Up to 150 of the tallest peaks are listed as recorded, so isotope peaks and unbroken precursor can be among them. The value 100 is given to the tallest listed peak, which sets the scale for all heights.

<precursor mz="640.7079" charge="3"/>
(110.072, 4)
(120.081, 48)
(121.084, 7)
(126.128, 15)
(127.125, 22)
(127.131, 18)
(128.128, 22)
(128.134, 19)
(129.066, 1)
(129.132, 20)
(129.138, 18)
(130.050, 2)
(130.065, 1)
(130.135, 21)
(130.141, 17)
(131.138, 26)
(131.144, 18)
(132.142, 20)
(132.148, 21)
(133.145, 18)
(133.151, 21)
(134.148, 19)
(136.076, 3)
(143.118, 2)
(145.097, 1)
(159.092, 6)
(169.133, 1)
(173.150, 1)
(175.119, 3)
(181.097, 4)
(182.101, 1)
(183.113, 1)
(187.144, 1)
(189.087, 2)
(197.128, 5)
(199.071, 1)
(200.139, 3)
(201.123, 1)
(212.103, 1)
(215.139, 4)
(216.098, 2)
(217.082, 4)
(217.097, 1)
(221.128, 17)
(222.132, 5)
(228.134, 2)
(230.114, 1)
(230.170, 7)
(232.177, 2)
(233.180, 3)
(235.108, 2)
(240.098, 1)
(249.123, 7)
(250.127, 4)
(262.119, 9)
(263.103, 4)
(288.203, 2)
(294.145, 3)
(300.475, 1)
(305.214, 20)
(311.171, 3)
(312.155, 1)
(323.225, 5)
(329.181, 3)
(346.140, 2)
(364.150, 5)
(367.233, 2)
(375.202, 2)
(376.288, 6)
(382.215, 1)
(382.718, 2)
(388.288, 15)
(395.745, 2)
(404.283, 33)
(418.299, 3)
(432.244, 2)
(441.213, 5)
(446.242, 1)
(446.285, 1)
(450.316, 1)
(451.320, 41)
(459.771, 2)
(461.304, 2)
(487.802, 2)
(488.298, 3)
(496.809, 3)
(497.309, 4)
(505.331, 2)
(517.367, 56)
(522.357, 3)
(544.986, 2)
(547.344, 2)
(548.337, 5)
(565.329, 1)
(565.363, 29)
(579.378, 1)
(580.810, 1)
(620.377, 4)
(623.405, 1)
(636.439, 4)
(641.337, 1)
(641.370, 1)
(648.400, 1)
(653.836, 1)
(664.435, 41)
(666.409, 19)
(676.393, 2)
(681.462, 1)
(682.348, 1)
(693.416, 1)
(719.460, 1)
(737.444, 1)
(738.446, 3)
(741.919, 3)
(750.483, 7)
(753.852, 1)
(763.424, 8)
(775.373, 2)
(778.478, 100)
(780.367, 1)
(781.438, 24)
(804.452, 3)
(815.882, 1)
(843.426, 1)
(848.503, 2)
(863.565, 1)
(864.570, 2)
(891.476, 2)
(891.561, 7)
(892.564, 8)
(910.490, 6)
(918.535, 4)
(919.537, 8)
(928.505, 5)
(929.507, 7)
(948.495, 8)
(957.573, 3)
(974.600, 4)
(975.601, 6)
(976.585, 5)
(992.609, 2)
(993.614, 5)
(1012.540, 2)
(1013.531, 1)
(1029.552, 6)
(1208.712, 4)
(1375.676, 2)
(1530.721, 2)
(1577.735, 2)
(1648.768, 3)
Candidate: [TMTpro]-VLFNITFDTNK[TMTpro] [99%]
Molecular formula: C77[13C]14H144N16[15N]4O24; Monoisotopic mass: 1919.1013 Da; Precursor error: +0.3 ppm; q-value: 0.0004; From protein: Synembryn (RIC8A, A0A9F5MRS4); Species: Python bivittatus; Neutral mass: 1919.102 Da
Fragment ions: 120.081 [F immonium]; 121.084 [F immonium 13C]; 126.128 [reporter]; 127.125 [reporter]; 127.131 [reporter]; 128.128 [reporter]; 128.134 [reporter]; 129.132 [reporter]; 129.138 [reporter]; 130.135 [reporter]; 130.141 [reporter]; 131.138 [reporter]; 131.144 [reporter]; 132.142 [reporter]; 132.148 [reporter]; 133.145 [reporter]; 133.151 [reporter]; 134.148 [reporter]; 187.144 [int. IT-CO]; 189.087 [int. DT-CO]; 197.128 [int. IT-H2O]; 199.071 [int. DT-H2O]; 200.139 [int. NI-CO]; 215.139 [int. IT]; 216.098 [int. TN]; 217.082 [int. DT]; 221.128 [int. TF-CO]; 222.132 [int. TF-CO 13C]; 228.134 [int. NI]; 235.108 [int. FD-CO]; 249.123 [int. TF]; 262.119 [int. FN]; 263.103 [int. FD]; 305.214 [whole tag]; 311.171 [int. NIT-H2O]; 329.181 [int. NIT]; 346.140 [int. TFD-H2O]; 364.150 [int. TFD]; 375.202 [int. LFN]; 376.288 [a1]; 382.215 [y4-H2O++]; 404.283 [b1]; 451.320 [y1]; 517.367 [b2]; 548.337 [y2-NH3]; 565.363 [y2]; 636.439 [a3]; 648.400 [y3-H2O]; 664.435 [b3]; 666.409 [y3]; 750.483 [a4]; 763.424 [y4-H2O]; 778.478 [b4]; 781.438 [y4]; 863.565 [a5]; 891.561 [b5]; 910.490 [y5-H2O]; 928.505 [y5]; 974.600 [b6-H2O]; 992.609 [b6]; 1029.552 [y6]

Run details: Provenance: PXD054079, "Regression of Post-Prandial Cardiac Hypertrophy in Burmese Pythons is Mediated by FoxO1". Species sampled: Python bivittatus. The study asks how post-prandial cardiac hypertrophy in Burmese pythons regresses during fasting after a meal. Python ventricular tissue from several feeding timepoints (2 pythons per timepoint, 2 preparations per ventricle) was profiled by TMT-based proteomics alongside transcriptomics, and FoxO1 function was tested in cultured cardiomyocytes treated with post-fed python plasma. Sample conditions: material: heart ventricle tissue; mixed: pooled feeding timepoints (TMT multiplex). enzyme=trypsin. The mass spectrometer used for acquisition was Q Exactive HF-X. Processing: isotope clusters collapsed and converted to charge 1; other peaks left as measured.